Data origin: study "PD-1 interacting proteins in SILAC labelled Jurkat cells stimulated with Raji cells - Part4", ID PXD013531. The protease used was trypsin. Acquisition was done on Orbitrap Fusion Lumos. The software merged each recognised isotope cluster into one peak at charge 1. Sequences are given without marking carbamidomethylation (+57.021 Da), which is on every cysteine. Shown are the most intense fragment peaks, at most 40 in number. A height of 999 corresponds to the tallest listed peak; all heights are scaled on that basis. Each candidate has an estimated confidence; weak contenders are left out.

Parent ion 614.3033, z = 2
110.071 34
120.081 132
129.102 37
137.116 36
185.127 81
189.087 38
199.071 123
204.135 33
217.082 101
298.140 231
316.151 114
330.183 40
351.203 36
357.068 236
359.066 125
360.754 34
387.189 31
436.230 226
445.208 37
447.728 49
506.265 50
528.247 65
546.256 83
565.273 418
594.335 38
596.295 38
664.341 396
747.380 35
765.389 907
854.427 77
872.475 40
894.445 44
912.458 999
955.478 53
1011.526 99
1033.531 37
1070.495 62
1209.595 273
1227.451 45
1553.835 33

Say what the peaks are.
* 185.127 = y1
* 436.230 = y4
* 565.273 = y5
* 664.341 = y6
* 765.389 = y7
* 912.458 = y8
* 1011.526 = y9
* 506.265 = y9^2+
* 217.082 = b2
* 316.151 = b3
* 747.380 = y7-H2O
* 894.445 = y8-H2O
* 447.728 = y8-H2O^2+
* 199.071 = b2-H2O
* 298.140 = b3-H2O
* 445.208 = b4-H2O
* 546.256 = b5-H2O
* 189.087 = a2
* 387.189 = internal-TVEG
* 110.071 = immonium H
* 120.081 = immonium F

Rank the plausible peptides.
ESVFTVEGGHR(+10.01) (prob. 99%)

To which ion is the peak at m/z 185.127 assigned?
m/z 185.127 is labelled y1, which refers to the last residue (R), charge 1+.

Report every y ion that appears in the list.
y1, y4, y5, y6, y7, y8 and y9.